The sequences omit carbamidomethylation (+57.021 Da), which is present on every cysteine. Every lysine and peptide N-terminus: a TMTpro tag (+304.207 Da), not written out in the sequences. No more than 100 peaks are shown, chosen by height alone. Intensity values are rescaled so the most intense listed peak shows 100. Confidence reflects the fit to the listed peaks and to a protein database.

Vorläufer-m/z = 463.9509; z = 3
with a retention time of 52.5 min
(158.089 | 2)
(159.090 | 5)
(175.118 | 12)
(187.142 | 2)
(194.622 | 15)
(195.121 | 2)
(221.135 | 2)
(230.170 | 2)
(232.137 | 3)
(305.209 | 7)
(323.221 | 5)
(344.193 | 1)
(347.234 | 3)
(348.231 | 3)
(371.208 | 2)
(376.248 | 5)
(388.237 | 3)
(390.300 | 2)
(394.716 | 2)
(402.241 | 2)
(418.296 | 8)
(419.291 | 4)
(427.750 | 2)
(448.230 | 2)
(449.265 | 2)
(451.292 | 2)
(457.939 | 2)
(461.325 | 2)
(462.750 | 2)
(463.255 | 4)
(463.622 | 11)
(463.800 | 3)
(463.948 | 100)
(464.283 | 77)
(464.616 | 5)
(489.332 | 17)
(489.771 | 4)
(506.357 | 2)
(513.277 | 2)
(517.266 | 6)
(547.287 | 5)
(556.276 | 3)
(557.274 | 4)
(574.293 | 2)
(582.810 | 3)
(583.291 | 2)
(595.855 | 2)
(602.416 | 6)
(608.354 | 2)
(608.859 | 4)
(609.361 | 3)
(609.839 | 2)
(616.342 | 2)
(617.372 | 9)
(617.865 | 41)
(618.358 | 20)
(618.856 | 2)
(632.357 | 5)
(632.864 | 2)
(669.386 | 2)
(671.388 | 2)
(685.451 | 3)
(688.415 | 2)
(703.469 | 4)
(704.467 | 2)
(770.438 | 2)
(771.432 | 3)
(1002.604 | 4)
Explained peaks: 158.09 is y1-17; 175.12 is y1; 194.62 is y3^2; 305.21 is whole tag; 344.19 is y6^2; 371.21 is y3-17; 376.25 is b1; 388.24 is y3; 394.72 is y7^2; 457.94 is prec-18^3; 463.95 is prec^3; 464.28 is prec^3 iso1; 464.62 is prec^3 iso2; 489.33 is b2; 557.27 is y5-17; 574.29 is y5; 602.42 is b3; 669.39 is y6-18; 685.45 is b4-18; 703.47 is b4; 704.47 is b4 iso1; 1002.60 is b7
Potential peptides: {"ALLTLADGRR": "very high"}
PTMs: only the fixed ones
Molecular formula: C54[13C]7H109N17[15N]2O17
Calculated monoisotopic mass: 1388.8424 Da
Source protein: Annexin A3 (ANXA3, P12429)
Taxon: Homo sapiens

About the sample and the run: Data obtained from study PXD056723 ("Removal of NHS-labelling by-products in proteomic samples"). Species in the dataset: Homo sapiens and Bos taurus. Conditions of this sample: strain: Expi293; material: cell line tryptic peptides; treatment: Tris quench. The proteins had been digested by trypsin. Which instrument and fragmentation? Orbitrap Ascend and HCD.